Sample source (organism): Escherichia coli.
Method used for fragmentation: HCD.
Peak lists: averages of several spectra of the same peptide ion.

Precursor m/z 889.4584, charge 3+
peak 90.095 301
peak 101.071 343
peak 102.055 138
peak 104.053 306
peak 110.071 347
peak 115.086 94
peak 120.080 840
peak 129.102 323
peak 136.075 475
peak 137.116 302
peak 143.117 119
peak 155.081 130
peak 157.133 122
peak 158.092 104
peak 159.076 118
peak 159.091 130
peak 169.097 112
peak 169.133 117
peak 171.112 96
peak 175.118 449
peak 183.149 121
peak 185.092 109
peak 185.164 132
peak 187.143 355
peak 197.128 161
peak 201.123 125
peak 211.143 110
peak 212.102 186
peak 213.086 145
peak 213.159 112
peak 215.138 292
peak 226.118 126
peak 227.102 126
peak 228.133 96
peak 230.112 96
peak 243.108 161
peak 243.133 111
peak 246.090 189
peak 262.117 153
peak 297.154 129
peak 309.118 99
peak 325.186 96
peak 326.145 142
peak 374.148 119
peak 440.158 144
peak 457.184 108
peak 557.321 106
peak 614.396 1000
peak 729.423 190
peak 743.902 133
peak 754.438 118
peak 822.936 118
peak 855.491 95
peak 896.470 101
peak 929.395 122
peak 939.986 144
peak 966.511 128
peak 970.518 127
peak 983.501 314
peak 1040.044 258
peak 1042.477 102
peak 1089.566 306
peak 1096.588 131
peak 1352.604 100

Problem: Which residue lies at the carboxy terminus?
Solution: Arginine, symbol R.

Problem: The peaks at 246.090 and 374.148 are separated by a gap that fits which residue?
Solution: The gap amounts to 128.058; the matching residue is glutamine (Q) at residue mass 128.059.

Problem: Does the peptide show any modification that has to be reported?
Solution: Yes. Modification list: deamidation on N18.

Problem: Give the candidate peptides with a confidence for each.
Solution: MNQTLLSSFGTPFERVEN[Deamidated]ALAALR
Estimated probability: 99%
Alternative assignments: none in contention

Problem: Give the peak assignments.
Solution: 175.118 [y1 +R] | 614.396 [y6] | 729.423 [y7 +N[Deamidated]] | 557.321 [y10^2+ +RVE] | 743.902 [y13^2+ +PFE] | 822.936 [y15^2+ +GT] | 896.470 [y16^2+ +F] | 939.986 [y17^2+ +S] | 983.501 [y18^2+ +S] | 1040.044 [y19^2+ +L] | 1096.588 [y20^2+ +L] | 246.090 [b2 +MN] | 374.148 [b3 +Q] | 158.092 [y1-NH3] | 457.184 [b4-H2O] | 101.071 [imm Q] | 102.055 [imm E] | 104.053 [imm M] | 120.080 [imm F]

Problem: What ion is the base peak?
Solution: m/z 614.396 is identified as y6, representing the last 6 residues (ALAALR), charge 1+.

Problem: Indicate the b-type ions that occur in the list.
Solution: b2 and b3.

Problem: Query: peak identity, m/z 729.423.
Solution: The m/z 729.423 peak is y7, meaning the last 7 residues (NALAALR), charge 1+.

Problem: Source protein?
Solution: 3,4-dihydroxy-2-butanone 4-phosphate synthase (ribB, P0A7J0), residues 1 to 24.